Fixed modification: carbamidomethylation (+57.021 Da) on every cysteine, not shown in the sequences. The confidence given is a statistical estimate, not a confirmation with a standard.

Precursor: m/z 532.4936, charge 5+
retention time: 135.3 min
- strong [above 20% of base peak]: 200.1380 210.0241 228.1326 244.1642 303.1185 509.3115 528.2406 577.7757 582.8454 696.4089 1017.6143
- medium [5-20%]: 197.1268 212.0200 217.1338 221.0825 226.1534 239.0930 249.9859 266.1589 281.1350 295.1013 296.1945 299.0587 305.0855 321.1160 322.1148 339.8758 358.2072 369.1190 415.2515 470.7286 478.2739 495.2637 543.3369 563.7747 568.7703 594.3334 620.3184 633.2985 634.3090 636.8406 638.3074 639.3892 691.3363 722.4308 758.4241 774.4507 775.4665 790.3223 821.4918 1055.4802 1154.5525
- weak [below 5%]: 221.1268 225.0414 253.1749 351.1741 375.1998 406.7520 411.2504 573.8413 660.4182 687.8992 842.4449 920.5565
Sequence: HKPAFTEEDVLNIFPVVKHVNPK
Est. probability: 99%
Competing matches: nothing close
Modifications: none
Monoisotopic mass: 2657.4330 Da
Share of listed intensity explained: 64%
Bond coverage: 14 of 22
Ion assignments:
| m/z | ion |
|---|---|
| 244.1642 | y2 |
| 358.2072 | y3 |
| 594.3334 | y5 |
| 722.4308 | y6 |
| 821.4918 | y7 |
| 411.2504 | y7²⁺ |
| 920.5565 | y8 |
| 1017.6143 | y9 |
| 509.3115 | y9²⁺ |
| 339.8758 | y9³⁺ |
| 582.8454 | y10²⁺ |
| 639.3892 | y11²⁺ |
| 696.4089 | y12²⁺ |
| 266.1589 | b2 |
| 470.7286 | b8²⁺ |
| 1055.4802 | b9 |
| 528.2406 | b9²⁺ |
| 1154.5525 | b10 |
| 577.7757 | b10²⁺ |
| 634.3090 | b11²⁺ |
| 691.3363 | b12²⁺ |
| 226.1534 | y2-H2O |
| 687.8992 | y12-NH3²⁺ |
| 568.7703 | b10-H2O²⁺ |
| 197.1268 | internal PV |
| 200.1380 | internal LN-CO |
| 228.1326 | internal LN |
| 296.1945 | internal PVV |
| 351.1741 | internal HVN |
| 375.1998 | internal NIF |
| 660.4182 | internal PVVKHV |

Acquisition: Organisms in this study: Homo sapiens and Mus musculus. Digestion: trypsin. Spectrometer: Q Exactive.